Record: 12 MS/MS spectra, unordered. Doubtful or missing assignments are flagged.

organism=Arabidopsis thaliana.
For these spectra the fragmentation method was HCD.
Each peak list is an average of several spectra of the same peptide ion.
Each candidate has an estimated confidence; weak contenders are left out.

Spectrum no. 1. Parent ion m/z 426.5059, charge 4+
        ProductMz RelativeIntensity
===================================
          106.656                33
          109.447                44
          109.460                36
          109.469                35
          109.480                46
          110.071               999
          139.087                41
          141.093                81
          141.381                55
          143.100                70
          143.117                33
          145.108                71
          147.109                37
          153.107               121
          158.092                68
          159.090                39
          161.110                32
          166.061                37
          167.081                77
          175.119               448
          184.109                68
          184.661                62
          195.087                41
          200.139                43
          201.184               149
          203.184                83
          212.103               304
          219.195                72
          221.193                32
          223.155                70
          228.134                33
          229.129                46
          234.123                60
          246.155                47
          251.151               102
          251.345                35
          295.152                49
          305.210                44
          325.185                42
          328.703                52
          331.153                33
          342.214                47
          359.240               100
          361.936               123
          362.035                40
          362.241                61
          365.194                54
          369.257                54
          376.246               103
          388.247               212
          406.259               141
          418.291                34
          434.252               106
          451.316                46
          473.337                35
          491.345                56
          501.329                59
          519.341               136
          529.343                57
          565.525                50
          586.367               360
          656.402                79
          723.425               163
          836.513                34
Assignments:
  110.07 immonium H
  158.09 y1-17
  175.12 y1
  184.11 internal PN-28
  195.09 internal HG
  200.14 internal NI-28
  212.10 internal PN
  223.16 internal LH-28
  228.13 internal NI
  229.13 y2-17
  246.16 y2
  251.15 internal LH
  305.21 intact tag
  325.19 internal PNI
  328.70 b3^2
  342.21 y3-17
  359.24 y3
  365.19 internal NIH
  406.26 b1
  434.25 b5^2
  491.35 a2
  501.33 b2-18
  519.34 b2
  529.34 y5
  586.37 y6
  656.40 b3
  723.43 y7
  836.51 y8
Candidates:
1. [iTRAQ8plex]-TLHPNIHGGILAR, 99%
Matched intensity: 63%
Cleavages seen: 10 of 12
Residues the ladder does not order: P4-N5, G9-I10

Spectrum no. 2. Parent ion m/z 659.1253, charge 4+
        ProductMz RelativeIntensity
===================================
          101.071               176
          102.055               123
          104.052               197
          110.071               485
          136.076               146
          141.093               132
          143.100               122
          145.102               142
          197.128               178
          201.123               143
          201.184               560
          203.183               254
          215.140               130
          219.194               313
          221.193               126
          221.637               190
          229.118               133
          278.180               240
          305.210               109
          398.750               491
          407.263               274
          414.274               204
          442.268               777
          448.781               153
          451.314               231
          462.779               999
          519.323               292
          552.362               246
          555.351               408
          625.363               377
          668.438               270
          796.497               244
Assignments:
  101.07 immonium Q
  102.06 immonium E
  104.05 immonium M
  110.07 immonium H
  201.12 internal VE-28
  221.64 b1^2
  229.12 internal VE
  278.18 b2^2
  305.21 intact tag
  398.75 b4^2
  414.27 a1
  442.27 b1
  451.31 y1
  462.78 b5^2
  519.32 b6^2
  552.36 y2
  555.35 b2
  625.36 b8-18^2
  668.44 b3
  796.50 b4
Candidates:
1. [iTRAQ8plex]-HILQQLETMNIVELDTK[iTRAQ8plex], 99%
Matched intensity: 71%
Cleavages seen: 8 of 16
Source protein: Small ribosomal subunit protein eS19z (RPS19A, Q9SGA6)
Organism: Arabidopsis thaliana
Residues the ladder does not order: E7-D15

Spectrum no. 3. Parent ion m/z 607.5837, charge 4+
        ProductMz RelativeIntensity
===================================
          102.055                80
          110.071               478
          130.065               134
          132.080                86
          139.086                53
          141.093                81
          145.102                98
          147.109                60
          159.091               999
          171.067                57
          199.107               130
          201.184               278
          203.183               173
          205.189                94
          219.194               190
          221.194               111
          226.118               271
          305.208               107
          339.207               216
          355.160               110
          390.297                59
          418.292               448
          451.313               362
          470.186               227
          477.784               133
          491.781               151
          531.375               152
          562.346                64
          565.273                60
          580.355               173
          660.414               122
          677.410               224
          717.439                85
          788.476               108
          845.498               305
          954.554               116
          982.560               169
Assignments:
  102.06 immonium E
  110.07 immonium H
  159.09 immonium W
  226.12 internal PQ
  305.21 intact tag
  339.21 y3^2
  355.16 internal PQE
  390.30 a1
  418.29 b1
  451.31 y1
  470.19 internal PQED
  491.78 b7^2
  531.38 b2
  562.35 y2-18
  580.36 y2
  660.41 b3
  677.41 y3
  717.44 b4
  788.48 b5
  845.50 b6
  954.55 a7
  982.56 b7
Candidates:
1. [iTRAQ8plex]-LIEGAGHLPQEDWPEK[iTRAQ8plex], 99%
Matched intensity: 74%
Cleavages seen: 10 of 15
Residues the ladder does not order: L8-W13

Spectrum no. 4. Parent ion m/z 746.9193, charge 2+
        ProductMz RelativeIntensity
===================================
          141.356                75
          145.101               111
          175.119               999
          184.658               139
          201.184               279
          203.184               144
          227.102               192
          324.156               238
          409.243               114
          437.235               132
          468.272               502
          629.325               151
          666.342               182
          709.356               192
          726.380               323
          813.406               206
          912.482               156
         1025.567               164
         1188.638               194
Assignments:
  175.12 y1
  227.10 internal PE
  324.16 internal PPE
  437.24 internal PPEI
  468.27 b1
  629.33 y5
  709.36 y6-17
  726.38 y6
  813.41 y7
  912.48 y8
  1025.57 y9
Candidates:
1. [iTRAQ8plex]-YLVSPPEIDR, 99%
Matched intensity: 72%
Cleavages seen: 6 of 9
Source protein: 2,3-bisphosphoglycerate-independent phosphoglycerate mutase 1 (PGM1, O04499)
Organism: Arabidopsis thaliana
Residues the ladder does not order: P6-D9

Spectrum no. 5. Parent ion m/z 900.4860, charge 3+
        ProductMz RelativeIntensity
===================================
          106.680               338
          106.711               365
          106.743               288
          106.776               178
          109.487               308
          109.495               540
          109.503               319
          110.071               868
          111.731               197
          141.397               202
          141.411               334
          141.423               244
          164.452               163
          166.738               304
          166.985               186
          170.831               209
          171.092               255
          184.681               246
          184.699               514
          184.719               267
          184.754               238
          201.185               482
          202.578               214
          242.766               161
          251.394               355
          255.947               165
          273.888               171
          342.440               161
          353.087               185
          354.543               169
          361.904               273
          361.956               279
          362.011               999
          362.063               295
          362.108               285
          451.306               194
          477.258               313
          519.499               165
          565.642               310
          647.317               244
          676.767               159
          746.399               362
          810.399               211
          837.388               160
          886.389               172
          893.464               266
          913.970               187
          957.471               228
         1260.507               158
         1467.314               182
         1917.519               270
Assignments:
  110.07 immonium H
  451.31 y1
  477.26 b2
  746.40 b5-64
  810.40 b5
  893.46 b6-64
  957.47 b6
Candidates:
1. [iTRAQ8plex]-GDSM[Oxidation]VFPQGLLHFQLNSGK[iTRAQ8plex], 60%
2. anything else, 40%

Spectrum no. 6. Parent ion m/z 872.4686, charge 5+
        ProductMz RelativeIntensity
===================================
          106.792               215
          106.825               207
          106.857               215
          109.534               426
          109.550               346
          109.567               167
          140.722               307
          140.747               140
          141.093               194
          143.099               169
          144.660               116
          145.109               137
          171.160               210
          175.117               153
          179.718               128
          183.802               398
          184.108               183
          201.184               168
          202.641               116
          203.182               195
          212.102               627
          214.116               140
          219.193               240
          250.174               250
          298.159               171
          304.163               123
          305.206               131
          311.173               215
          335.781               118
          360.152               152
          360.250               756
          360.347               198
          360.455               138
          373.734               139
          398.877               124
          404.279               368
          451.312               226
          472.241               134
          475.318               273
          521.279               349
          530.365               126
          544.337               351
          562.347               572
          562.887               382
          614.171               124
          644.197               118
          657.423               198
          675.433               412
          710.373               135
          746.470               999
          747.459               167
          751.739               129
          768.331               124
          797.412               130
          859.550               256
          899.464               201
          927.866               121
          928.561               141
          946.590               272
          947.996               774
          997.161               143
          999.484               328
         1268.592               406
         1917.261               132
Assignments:
  175.12 y1
  305.21 intact tag
  311.17 internal PNV
  404.28 b1
  475.32 b2
  521.28 y4
  544.34 b3-18
  562.35 b3
  657.42 b4-18
  675.43 b4
  746.47 b5
  859.55 b6
  899.46 y13^2
  928.56 b7-18
  946.59 b7
  948.00 y14^2
  999.48 y8
  1268.59 y11
Candidates:
1. [iTRAQ8plex]-VASIALSPNVSAQIFMGLM[Oxidation]VNPPK[iTRAQ8plex]PGDISYDQFAR, 45%
2. [iTRAQ8plex]-VASIALSPNVSAQIFM[Oxidation]GLMVNPPK[iTRAQ8plex]PGDISYDQFAR, 45%
Source protein: Glutamate--glyoxylate aminotransferase 1 (GGAT1, Q9LR30)
Organism: Arabidopsis thaliana

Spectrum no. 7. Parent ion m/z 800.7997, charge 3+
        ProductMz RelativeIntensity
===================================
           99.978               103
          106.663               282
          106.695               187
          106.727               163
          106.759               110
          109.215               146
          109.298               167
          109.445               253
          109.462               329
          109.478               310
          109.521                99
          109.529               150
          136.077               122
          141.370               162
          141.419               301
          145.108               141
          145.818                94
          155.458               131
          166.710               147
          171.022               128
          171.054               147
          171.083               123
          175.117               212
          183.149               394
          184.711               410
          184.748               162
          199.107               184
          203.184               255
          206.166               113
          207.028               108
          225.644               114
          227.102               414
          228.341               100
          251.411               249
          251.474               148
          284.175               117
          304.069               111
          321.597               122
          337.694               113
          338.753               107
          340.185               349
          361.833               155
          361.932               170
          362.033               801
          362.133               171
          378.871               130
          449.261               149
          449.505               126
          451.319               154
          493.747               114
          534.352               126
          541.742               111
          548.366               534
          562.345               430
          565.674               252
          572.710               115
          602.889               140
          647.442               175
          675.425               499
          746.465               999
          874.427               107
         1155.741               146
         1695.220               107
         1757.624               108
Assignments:
  340.19 internal PIE
  449.26 b2
  451.32 y1
  534.35 a3
  548.37 y2
  562.35 b3
  647.44 y3
  675.43 b4
  746.47 b5
Candidates:
1. [iTRAQ8plex]-SGLLAPIEAEPELEVPK[iTRAQ8plex], 90%
Matched intensity: 25%
Cleavages seen: 7 of 16
Source protein: Stromal processing peptidase, chloroplastic (SPP, Q9FIH8)
Organism: Arabidopsis thaliana
Residues the ladder does not order: S1-G2, P6-E14

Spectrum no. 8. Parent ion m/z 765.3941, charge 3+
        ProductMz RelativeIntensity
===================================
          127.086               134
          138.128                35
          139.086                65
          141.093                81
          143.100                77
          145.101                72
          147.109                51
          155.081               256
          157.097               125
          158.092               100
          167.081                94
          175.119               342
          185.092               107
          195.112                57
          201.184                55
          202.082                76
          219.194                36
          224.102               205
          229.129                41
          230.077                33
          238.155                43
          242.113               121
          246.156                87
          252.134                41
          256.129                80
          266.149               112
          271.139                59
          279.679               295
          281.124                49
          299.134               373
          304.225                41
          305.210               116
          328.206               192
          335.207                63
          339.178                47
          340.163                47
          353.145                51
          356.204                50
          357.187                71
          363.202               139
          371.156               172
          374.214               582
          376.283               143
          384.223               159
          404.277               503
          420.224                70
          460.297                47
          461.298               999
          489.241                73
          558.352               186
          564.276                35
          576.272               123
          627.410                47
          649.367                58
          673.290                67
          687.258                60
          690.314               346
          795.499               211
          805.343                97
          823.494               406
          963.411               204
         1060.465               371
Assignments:
  127.09 internal GP-28
  155.08 internal GP
  157.10 internal PS-28
  158.09 y1-17
  167.08 internal PS-18
  175.12 y1
  185.09 internal PS
  195.11 internal PP
  202.08 internal NS
  224.10 internal PSG-18
  229.13 y2-17
  230.08 internal DN
  242.11 internal PSG
  246.16 y2
  252.13 internal GPP
  256.13 internal APS
  266.15 internal PPA
  299.13 internal PSGG
  305.21 intact tag
  356.20 y3-18
  357.19 y3-17
  363.20 internal PPPA
  371.16 internal PGTD
  374.21 y3
  376.28 a1
  404.28 b1
  461.30 b2
  489.24 y4
  558.35 b3
  576.27 y5
  673.29 y6-17
  690.31 y6
  795.50 a6
  805.34 y7
  823.49 b6
  963.41 y9
  1060.47 y10
Candidates:
1. [iTRAQ8plex]-VGPPPAPSGGLPGTDNSDQAR, 99%
Matched intensity: 80%
Cleavages seen: 13 of 20
Residues the ladder does not order: P4-A6, P7-L11, G13-T14

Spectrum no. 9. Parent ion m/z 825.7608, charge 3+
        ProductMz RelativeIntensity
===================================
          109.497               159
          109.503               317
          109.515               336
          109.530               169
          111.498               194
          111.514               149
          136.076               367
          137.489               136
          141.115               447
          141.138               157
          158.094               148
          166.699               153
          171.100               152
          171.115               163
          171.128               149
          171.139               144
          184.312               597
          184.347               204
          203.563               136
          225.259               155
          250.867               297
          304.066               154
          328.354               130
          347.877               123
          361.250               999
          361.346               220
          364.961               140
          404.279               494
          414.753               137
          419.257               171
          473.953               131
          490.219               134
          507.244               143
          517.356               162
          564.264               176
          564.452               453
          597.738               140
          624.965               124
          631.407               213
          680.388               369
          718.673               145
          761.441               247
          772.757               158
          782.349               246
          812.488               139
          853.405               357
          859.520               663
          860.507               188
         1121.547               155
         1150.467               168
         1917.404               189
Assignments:
  136.08 immonium Y
  158.09 y1-17
  404.28 b1
  490.22 y5-17
  507.24 y5
  517.36 b2
  631.41 b3
  782.35 y8
  853.41 y9
  859.52 b5
Candidates:
1. [iTRAQ8plex]-VLNEVLLQ[Deamidated]NMYAGFAGSMGR, 40%
2. [iTRAQ8plex]-VLNEVLLQN[Deamidated]MYAGFAGSMGR, 40%
3. [iTRAQ8plex]-VLN[Deamidated]EVLLQNMYAGFAGSMGR, 5%
Source protein: Lectin-like protein At3g16530 (At3g16530, Q9LK72)
Organism: Arabidopsis thaliana

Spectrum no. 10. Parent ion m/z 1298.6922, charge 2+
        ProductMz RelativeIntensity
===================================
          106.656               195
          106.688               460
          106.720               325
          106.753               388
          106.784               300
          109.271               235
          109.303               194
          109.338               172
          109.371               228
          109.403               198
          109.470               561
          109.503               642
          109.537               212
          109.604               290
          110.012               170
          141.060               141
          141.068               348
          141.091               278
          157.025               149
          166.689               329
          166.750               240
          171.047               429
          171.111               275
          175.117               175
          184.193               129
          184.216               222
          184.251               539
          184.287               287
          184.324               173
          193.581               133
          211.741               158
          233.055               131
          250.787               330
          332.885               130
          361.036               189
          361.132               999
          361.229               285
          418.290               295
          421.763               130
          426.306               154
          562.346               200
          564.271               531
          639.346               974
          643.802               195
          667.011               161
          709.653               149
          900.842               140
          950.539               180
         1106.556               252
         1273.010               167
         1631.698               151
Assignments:
  175.12 y1
  418.29 b1
  562.35 b3
  639.35 y5
  1106.56 y10
Candidates:
1. [iTRAQ8plex]-ISGVESNALTVDGVPVDSYLTR, 60%
2. anything else, 40%

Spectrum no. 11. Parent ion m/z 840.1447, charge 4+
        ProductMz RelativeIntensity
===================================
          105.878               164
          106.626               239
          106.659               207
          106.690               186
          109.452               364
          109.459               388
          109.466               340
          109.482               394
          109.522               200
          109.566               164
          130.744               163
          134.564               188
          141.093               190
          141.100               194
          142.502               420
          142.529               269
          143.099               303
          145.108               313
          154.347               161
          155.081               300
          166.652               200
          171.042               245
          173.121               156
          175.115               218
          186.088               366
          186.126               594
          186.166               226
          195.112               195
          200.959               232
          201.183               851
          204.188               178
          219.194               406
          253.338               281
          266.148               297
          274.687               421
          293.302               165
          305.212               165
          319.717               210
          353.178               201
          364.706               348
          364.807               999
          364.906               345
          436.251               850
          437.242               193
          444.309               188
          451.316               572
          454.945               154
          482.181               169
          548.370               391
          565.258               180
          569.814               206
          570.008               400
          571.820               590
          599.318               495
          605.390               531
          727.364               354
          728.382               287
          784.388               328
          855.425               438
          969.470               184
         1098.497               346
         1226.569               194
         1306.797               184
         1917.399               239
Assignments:
  186.09 internal GAG
  266.15 internal APP
  274.69 y2^2
  305.21 intact tag
  353.18 internal PPAS
  436.25 b1
  451.32 y1
  548.37 y2
  571.82 y10^2
  599.32 b2
  605.39 y3
  727.36 b3
  784.39 b4
  855.43 b5
  969.47 b7
  1098.50 b8
  1226.57 b10
Candidates:
1. [iTRAQ8plex]-MYQGAGGEAGGPGASGM[Oxidation]DDDAPPASGGAGPK[iTRAQ8plex], 90%
Matched intensity: 34%
Cleavages seen: 12 of 30
Source protein: Heat shock 70 kDa protein 1 (HSP70-1, P22953)
Organism: Arabidopsis thaliana
Residues the ladder does not order: A9-G10, G11-A21, P22-A28

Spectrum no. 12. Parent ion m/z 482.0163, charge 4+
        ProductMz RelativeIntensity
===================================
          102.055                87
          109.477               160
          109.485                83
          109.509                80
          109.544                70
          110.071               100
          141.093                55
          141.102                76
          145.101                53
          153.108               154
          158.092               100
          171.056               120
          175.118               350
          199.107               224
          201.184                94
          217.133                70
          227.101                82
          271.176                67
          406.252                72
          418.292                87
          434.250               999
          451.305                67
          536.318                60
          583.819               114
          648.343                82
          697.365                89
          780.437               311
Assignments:
  102.06 immonium E
  158.09 y1-17
  175.12 y1
  199.11 internal PE-28
  227.10 internal PE
  271.18 y2-17
  434.25 b1
  536.32 y4
  583.82 y9^2
  648.34 y10^2
  780.44 y6
Candidates:
1. [iTRAQ8plex]-EVPETERPFTFLR, 99%
Matched intensity: 63%
Cleavages seen: 6 of 12
Residues the ladder does not order: V2-P3, T5-R7, P8-F9, T10-L12